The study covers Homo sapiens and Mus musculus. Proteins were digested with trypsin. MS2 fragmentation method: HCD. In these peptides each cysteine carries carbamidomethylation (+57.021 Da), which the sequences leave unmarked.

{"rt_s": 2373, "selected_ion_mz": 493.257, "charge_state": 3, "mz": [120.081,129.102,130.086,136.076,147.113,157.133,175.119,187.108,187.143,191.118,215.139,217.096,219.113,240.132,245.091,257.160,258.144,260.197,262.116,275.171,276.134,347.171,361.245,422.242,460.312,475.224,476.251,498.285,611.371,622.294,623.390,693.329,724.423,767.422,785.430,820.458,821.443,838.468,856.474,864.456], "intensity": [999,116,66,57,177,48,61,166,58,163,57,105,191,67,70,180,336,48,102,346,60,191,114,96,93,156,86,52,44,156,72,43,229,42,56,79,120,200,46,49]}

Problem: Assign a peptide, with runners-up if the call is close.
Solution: {"LRPMLSSAFGQDR": "99%"}

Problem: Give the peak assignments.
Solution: [(120.081, "Imm-F"), (838.468, "b8-H2O"), (347.171, "y6++"), (475.224, "y4"), (622.294, "y5"), (175.119, "y1"), (276.134, "int(AFG)"), (785.430, "b7"), (498.285, "b4"), (856.474, "b8"), (611.371, "b5"), (693.329, "y6"), (767.422, "b7-H2O")]